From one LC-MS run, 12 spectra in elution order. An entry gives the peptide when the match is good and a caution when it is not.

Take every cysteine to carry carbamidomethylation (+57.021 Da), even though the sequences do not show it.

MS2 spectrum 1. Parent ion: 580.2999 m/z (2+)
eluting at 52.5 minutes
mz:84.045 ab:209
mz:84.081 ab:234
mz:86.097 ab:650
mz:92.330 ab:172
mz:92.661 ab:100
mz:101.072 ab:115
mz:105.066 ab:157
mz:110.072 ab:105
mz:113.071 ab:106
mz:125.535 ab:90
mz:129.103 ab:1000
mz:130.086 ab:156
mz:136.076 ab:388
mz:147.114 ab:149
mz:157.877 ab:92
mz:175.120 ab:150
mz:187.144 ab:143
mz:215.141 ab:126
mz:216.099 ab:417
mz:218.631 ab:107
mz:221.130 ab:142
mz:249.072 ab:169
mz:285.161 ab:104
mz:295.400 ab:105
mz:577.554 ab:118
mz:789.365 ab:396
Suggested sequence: not identified
Precursor neutral mass: 1158.585 Da

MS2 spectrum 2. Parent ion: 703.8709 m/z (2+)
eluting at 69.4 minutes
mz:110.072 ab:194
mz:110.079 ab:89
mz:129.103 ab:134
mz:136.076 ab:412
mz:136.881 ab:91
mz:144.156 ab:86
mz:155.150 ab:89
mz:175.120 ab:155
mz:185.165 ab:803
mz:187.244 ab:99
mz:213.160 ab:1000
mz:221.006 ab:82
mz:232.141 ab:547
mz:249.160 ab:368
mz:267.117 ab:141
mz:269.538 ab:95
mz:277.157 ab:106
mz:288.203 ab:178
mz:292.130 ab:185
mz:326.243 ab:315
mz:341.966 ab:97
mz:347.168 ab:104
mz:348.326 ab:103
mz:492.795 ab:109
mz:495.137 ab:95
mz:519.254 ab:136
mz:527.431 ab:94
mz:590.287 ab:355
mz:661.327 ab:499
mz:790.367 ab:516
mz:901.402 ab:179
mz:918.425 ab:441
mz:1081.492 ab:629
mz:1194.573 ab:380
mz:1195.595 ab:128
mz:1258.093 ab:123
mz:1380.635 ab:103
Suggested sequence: unassigned
Precursor neutral mass: 1405.727 Da

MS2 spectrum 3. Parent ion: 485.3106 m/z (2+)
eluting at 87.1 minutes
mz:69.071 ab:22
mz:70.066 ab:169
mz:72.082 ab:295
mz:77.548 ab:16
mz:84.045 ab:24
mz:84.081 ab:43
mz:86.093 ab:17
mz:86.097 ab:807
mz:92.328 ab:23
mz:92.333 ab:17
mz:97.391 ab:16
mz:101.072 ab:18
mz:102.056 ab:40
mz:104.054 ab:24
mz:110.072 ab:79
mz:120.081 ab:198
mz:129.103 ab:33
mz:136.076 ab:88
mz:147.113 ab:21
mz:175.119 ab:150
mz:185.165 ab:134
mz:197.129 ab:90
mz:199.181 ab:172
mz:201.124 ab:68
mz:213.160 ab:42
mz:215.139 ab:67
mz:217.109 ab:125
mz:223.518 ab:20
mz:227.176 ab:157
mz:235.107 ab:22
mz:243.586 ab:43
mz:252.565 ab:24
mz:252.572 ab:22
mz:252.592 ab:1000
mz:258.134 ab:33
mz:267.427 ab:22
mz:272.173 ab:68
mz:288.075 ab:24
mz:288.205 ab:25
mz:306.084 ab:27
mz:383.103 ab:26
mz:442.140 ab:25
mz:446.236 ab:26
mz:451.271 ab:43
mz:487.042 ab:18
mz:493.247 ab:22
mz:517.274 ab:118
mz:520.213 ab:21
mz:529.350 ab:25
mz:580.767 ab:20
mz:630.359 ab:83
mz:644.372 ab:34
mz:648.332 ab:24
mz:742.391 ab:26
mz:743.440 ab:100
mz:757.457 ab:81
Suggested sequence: LLLLAGVDR
Probability: 0.80
Precursor neutral mass: 968.607 Da
Peak identities:
y_1+: 175.119
y_4+: 446.236
y_5+: 517.274
y_6+: 630.359
y_7+: 743.440
b_2+: 227.176
a_2+: 199.181
imm V: 72.082
imm L/I: 86.097

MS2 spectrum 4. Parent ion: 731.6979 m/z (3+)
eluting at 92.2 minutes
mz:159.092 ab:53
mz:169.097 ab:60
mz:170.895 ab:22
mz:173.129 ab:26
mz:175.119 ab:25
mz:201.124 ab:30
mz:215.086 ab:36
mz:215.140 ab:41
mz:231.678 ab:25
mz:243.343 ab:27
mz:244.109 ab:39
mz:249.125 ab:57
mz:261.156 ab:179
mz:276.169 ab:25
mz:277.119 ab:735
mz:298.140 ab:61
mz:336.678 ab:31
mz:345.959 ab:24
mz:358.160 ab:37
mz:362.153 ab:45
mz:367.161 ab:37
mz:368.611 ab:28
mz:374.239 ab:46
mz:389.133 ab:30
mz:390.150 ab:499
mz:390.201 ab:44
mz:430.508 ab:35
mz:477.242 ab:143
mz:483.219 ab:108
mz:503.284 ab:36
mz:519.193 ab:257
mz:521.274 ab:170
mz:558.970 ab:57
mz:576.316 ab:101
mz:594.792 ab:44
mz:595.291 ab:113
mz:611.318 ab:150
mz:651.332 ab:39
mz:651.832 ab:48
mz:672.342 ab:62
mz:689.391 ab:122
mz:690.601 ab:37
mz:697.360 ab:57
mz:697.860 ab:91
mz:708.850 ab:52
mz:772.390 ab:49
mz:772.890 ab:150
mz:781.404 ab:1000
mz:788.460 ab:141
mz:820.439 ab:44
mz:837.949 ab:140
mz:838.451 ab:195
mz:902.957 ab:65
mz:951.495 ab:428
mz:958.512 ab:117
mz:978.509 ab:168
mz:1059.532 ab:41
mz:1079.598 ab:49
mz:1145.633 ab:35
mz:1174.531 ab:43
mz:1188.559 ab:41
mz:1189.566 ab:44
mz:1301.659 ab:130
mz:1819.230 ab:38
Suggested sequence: none found
Precursor neutral mass: 2192.072 Da

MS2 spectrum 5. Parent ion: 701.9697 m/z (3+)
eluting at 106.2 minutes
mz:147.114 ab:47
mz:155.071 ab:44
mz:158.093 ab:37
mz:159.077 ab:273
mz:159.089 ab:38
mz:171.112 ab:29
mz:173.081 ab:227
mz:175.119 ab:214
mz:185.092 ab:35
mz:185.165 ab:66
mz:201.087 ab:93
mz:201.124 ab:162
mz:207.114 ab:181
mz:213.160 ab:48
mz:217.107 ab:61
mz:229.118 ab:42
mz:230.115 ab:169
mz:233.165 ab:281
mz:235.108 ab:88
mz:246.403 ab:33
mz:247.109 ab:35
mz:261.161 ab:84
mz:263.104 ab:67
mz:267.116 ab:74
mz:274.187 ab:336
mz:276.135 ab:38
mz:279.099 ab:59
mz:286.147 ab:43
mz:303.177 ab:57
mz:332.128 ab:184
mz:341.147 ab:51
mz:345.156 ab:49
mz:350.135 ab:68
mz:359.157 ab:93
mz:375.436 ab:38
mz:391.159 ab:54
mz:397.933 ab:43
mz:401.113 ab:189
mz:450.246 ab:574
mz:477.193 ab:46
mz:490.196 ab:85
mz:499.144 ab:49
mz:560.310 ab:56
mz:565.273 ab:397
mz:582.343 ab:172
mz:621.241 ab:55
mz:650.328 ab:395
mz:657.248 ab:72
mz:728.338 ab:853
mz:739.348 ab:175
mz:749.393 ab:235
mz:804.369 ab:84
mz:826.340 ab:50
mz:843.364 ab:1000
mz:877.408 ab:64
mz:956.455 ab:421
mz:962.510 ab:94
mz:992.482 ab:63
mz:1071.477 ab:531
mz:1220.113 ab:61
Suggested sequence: not identified
Precursor neutral mass: 2102.887 Da
Part of the spectrum fits: SAAEMYGSSFDLDYDFQR, 3+, precursor 701.30. Ions: b_2+ 159.077, y_1+ 175.119, b_3+ 230.115, y_2+ 303.177, b_4+ 359.157, y_3+ 450.246, b_5+ 490.196, y_4+ 565.273, y_5+ 728.338, y_6+ 843.364, y_8+ 1071.477

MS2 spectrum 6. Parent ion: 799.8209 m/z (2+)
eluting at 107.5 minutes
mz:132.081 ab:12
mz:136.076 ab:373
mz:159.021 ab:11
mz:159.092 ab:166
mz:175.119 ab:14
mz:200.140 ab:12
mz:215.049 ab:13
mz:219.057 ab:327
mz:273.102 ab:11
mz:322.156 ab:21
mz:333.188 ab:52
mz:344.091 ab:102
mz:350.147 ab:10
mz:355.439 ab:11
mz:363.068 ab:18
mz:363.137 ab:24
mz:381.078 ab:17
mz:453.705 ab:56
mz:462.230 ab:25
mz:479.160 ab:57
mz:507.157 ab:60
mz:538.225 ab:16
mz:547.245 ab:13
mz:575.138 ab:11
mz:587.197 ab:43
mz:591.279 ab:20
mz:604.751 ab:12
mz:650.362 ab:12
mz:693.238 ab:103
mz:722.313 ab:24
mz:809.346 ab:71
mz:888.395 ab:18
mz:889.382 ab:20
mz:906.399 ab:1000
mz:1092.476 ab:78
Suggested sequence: unassigned
Precursor neutral mass: 1597.627 Da

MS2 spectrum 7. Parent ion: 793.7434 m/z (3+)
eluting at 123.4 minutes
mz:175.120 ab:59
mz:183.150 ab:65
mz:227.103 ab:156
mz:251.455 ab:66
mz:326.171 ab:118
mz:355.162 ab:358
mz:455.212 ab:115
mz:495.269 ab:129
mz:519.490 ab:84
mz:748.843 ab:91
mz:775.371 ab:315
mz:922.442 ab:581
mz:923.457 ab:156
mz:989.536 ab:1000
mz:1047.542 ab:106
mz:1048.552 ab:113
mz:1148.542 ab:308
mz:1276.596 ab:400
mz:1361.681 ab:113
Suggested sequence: none found
Precursor neutral mass: 2378.208 Da

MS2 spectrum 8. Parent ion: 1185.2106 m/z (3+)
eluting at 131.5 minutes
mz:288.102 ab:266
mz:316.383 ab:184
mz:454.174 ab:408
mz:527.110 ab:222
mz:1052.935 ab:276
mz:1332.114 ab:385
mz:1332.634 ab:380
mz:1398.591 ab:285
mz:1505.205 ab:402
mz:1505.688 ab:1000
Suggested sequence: none found
Precursor neutral mass: 3552.610 Da

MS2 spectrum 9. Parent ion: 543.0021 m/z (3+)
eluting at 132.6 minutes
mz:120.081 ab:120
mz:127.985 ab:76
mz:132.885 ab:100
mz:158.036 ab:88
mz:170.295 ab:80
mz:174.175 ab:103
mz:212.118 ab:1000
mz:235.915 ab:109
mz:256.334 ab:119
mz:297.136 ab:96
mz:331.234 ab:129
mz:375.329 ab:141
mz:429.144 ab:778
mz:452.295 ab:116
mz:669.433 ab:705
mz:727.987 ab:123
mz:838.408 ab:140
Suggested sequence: ITELFAVALPQLLAK
Probability: 0.60
Precursor neutral mass: 1625.984 Da
Peak identities:
y_3+: 331.234
y_6+: 669.433
imm F: 120.081

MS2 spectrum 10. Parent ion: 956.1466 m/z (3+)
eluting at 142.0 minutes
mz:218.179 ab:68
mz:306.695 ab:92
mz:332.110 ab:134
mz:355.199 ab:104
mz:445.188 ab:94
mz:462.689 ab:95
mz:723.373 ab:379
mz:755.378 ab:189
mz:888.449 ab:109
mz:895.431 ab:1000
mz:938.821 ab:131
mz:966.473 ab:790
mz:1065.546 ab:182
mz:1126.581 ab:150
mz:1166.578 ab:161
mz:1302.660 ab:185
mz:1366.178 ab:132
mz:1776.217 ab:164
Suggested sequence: no peptide assigned
Precursor neutral mass: 2865.418 Da

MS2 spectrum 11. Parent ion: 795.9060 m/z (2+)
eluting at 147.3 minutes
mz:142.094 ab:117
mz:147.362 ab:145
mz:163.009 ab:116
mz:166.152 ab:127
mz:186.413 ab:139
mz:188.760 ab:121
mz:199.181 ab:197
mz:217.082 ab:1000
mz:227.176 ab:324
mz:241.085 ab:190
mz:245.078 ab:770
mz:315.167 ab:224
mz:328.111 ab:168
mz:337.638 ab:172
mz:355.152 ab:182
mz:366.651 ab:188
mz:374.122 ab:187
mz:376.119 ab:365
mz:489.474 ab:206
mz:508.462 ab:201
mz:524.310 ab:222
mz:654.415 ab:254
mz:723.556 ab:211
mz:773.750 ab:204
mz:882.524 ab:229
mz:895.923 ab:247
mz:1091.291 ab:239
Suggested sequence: ILLSNILDVMDEES
Probability: 0.60
Precursor neutral mass: 1589.797 Da
Peak identities:
b_2+: 227.176
b_6+: 654.415
b_8+: 882.524
y_2-H2O+: 217.082
b_5-NH3+: 524.310
a_2+: 199.181
internal-LSN: 315.167
internal-DEE: 374.122
internal-MDE: 376.119

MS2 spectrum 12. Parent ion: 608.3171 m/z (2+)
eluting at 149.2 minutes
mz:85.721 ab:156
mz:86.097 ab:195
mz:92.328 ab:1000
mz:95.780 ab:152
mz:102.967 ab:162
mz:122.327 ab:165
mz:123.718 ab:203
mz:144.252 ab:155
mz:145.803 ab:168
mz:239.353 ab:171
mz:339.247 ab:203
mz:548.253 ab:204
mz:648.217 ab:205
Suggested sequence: GGQVVNLMNQR
Probability: 0.55
Precursor neutral mass: 1214.620 Da
Peak identities:
y_4+: 548.253
imm L/I: 86.097

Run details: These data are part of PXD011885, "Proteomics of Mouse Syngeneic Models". Material from Mus musculus was analysed. Lysis in 100 mM sodium carbonate; 20,000 g pellet as membrane fraction solubilised in RIPA; FASP digestion with trypsin/LysC; nano-LC C18 EASY-Spray column on Q Exactive, label-free (LFQ). The sample: strain: A20; tumor type: B cell lymphoma; extract: membrane-enriched fraction. Digestion: trypsin. Acquisition details: instrument Q Exactive, fragmentation HCD.